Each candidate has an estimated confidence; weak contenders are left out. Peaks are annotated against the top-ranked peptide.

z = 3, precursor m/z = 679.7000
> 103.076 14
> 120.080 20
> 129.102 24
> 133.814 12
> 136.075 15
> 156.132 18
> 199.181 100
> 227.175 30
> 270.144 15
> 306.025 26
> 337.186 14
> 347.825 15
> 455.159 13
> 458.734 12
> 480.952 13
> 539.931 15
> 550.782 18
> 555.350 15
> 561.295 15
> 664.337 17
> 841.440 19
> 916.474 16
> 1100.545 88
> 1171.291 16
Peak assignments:
mz,ion
916.474,y8
458.734,y8++
1100.545,y10
550.782,y10++
664.337,y13++
841.440,y17++
561.295,y17+++
227.175,b2
129.102,y1-H2O
199.181,a2
Peptide call: LLEPGSLGGIPSPAKSEEQK
Confidence in the match: 0.90
PTMs: none
Molecular formula: C89H149N23O31
Backbone bonds with an ion: 5 of 19
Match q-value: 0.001
Protein's organism: Homo sapiens
Precursor neutral mass: 2036.078 Da

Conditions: Organism of origin: Homo sapiens. The study asks whether proteolytic degradation of podocyte cytoskeletal proteins in kidneys donated after brain death relates to post-transplant graft dysfunction. Pooled donor kidney biopsies from suboptimal and good outcome groups were separated by SDS-PAGE, and gel lanes were cut into slices for protein topography and migration analysis (PROTOMAP). Each pool was run in two aliquot lanes. Experimental condition: run type: fraction series; material: kidney cortex biopsy, pooled; fraction: gel slice 21. The protease here was trypsin. The instrument was Q Exactive HF.